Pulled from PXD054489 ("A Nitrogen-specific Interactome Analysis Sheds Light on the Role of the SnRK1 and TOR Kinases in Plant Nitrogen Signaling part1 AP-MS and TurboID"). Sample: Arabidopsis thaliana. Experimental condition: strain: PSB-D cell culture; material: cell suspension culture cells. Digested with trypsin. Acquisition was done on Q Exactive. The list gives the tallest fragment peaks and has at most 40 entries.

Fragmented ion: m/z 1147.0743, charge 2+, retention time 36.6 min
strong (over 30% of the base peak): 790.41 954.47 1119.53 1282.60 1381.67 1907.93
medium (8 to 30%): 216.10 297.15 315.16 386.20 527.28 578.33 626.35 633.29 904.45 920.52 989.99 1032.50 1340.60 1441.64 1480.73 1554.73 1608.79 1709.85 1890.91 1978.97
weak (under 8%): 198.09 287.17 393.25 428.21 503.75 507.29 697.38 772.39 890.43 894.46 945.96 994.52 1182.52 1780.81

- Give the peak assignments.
  393.25 y3+ +FVK, 507.29 y4+ +N, 578.33 y5+ +A, 790.41 y7+ +PD, 904.45 y8+ +N, 1032.50 y9+ +Q, 1119.53 y10+ +S, 1282.60 y11+ +Y, 1381.67 y12+ +V, 1480.73 y13+ +V, 1608.79 y14+ +Q, 1709.85 y15+ +T, 1907.93 y17+ +PT, 954.47 y17++, 1978.97 y18+ +A, 989.99 y18++, 216.10 b2+ +NT, 315.16 b3+ +V, 386.20 b4+ +A, 772.39 y7-H2O+, 633.29 y11-NH3++, 1890.91 y17-NH3+, 945.96 y17-NH3++, 198.09 b2-H2O+, 297.15 b3-H2O+, 894.46 b9-H2O+, 994.52 b10-NH3+, 287.17 a3+, 428.21 int(PTTQ), 527.28 int(PTTQV), 626.35 int(PTTQVV)

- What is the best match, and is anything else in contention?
  NTVAPTTQVVYSQNPDANFVK (0.99)

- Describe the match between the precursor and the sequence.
  Calculated m/z: 1147.0766; error: -2.0 ppm.

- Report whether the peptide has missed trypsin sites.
  Missed sites: 0.